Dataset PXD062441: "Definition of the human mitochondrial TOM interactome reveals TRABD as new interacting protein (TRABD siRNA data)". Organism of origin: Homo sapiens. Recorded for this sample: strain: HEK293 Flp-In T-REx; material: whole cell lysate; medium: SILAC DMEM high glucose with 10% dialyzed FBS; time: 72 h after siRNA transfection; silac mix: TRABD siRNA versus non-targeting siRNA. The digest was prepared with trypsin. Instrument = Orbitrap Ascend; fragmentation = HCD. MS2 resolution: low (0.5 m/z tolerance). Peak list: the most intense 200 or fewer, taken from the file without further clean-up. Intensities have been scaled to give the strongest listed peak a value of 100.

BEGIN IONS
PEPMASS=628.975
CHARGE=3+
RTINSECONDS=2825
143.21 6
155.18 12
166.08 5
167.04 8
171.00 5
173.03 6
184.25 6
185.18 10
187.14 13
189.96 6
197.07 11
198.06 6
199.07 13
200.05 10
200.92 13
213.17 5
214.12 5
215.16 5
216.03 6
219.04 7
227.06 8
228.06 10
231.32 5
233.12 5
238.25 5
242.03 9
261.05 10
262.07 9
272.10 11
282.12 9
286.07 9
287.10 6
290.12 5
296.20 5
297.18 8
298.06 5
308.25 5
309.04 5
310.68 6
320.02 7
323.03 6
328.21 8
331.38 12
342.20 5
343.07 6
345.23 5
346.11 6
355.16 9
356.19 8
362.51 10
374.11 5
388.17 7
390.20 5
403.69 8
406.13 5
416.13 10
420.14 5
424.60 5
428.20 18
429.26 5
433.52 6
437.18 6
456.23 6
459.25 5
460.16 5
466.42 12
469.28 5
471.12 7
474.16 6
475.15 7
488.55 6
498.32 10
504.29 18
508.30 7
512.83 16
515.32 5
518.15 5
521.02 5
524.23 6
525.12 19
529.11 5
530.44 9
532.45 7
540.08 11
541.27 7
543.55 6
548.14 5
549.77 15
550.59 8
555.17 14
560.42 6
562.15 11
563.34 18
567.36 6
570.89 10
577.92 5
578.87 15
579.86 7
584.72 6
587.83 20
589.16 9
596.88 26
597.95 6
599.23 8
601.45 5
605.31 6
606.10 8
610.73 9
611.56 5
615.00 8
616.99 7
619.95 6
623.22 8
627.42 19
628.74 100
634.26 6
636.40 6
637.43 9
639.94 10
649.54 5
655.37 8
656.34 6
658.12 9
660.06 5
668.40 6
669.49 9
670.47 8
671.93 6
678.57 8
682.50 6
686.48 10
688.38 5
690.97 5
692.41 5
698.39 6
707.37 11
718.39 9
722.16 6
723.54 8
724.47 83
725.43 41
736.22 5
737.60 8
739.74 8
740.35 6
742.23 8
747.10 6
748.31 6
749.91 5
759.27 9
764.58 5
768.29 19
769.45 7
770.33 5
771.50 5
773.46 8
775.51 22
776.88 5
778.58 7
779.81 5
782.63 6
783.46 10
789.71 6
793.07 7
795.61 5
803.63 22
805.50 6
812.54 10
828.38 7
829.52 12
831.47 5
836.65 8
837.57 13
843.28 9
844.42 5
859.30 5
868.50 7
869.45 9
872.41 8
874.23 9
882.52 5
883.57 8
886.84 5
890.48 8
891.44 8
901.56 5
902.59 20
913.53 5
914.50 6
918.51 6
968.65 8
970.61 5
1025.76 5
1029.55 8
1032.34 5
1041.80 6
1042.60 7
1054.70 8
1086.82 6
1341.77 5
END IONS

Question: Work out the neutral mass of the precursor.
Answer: Result 1883.903 Da; calc: (m/z − 1.00728) × 3.

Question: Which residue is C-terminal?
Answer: R = arginine.

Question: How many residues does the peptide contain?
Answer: 16 amino acid residues.

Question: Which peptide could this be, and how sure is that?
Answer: {"TC[+57.0215]AYTNHTVLPEALER[+10.0083]": "almost certain, 99%"}

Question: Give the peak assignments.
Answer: 185.18 = y1, 498.32 = y4, 525.12 = b9++, 587.83 = y10++, 623.22 = p-H2O+++, 724.47 = y6, 725.43 = y6 M+1, 812.54 = y14++, 837.57 = y7